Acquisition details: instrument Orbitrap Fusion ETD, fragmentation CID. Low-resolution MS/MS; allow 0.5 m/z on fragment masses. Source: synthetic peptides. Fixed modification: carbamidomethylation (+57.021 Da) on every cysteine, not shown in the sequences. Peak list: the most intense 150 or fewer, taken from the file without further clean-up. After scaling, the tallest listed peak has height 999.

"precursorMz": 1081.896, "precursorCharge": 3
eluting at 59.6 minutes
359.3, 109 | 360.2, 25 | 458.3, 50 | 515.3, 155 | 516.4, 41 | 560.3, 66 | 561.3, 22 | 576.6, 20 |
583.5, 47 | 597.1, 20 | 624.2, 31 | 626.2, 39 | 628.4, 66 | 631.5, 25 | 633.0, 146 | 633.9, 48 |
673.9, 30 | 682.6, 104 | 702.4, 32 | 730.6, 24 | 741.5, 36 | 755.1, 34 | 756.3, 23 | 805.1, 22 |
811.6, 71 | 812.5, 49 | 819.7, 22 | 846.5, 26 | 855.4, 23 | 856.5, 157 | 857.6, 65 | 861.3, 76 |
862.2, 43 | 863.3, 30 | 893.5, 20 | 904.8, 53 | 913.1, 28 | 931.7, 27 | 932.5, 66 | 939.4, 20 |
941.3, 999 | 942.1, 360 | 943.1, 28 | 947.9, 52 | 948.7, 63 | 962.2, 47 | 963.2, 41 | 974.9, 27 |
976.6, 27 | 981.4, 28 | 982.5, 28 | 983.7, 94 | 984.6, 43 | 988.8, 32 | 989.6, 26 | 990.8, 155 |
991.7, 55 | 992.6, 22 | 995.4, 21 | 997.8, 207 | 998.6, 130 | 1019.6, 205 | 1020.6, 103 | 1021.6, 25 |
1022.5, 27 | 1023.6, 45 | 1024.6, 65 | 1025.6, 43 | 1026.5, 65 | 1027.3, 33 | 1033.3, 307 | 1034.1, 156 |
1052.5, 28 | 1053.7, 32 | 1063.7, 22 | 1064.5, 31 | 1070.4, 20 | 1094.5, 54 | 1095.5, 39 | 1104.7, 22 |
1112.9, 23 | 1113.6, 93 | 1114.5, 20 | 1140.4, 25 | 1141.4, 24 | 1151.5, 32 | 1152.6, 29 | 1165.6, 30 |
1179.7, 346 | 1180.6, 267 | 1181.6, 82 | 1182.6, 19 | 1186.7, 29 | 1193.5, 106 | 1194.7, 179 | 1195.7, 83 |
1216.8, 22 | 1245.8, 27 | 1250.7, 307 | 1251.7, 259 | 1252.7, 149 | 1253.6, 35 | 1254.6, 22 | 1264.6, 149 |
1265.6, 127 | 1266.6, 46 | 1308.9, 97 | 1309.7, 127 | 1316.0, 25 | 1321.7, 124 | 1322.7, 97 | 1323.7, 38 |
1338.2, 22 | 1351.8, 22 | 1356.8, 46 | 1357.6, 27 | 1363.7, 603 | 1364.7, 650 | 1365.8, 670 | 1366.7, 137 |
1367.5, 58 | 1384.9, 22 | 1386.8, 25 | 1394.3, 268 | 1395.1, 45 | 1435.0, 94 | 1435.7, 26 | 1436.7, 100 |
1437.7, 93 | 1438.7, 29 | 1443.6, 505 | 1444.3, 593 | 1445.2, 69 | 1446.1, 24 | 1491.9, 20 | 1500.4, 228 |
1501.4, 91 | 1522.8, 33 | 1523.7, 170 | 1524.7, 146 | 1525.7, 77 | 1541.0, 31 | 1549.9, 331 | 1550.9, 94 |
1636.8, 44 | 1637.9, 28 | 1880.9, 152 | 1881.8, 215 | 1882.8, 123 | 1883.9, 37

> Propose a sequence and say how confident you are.
VIEEHFGPNAVAVPFLSDAACYDLLGVLVK 99%

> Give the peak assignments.
941.3 [y(17)²⁺] | 1363.7 [b(13)] | 1443.6 [b(27)²⁺] | 1179.7 [y(10)] | 1250.7 [y(11)] | 1033.3 [b(20)²⁺] | 1180.6 [y(10) iso1] | 1251.7 [y(11) iso1] | 1881.8 [y(17) iso1] | 997.8 [b(19)²⁺] | 1019.6 [y(9)] | 1194.7 [b(22)²⁺] | 1523.7 [y(14)] | 856.5 [y(8)] | 990.8 [y(18)²⁺] | 515.3 [y(5)] | 1880.9 [y(17)] | 1264.6 [b(12)] | 633.0 [b(12)²⁺] | 1524.7 [y(14) iso1] | 1309.7 [y(25)-H2O²⁺] | 1265.6 [b(12) iso1] | 1321.7 [y(12)] | 359.3 [y(3)] | 1193.5 [b(11)] | 682.6 [b(13)²⁺] | 1020.6 [y(9) iso1] | 1436.7 [y(13)] | 1308.9 [b(24)²⁺] | 1322.7 [y(12) iso1] | 1437.7 [y(13) iso1] | 628.4 [y(6)] | 857.6 [y(8) iso1] | 1094.5 [b(10)] | 458.3 [y(4)] | 1636.8 [y(15)] | 516.4 [y(5) iso1] | 1095.5 [b(10) iso1] | 741.5 [y(7)] | 1637.9 [y(15) iso1] | 360.2 [y(3) iso1]

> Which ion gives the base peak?
m/z 941.3 is due to y(17)²⁺, that is, the last 17 residues (PFLSDAACYDLLGVLVK), charge 2+.

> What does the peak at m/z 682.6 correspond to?
The ion b(13)²⁺ gives the peak at m/z 682.6; it corresponds to the first 13 residues (VIEEHFGPNAVAV), charge 2+.

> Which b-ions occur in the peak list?
b10, b11, b12, b13, b19, b20, b22, b24 and b27.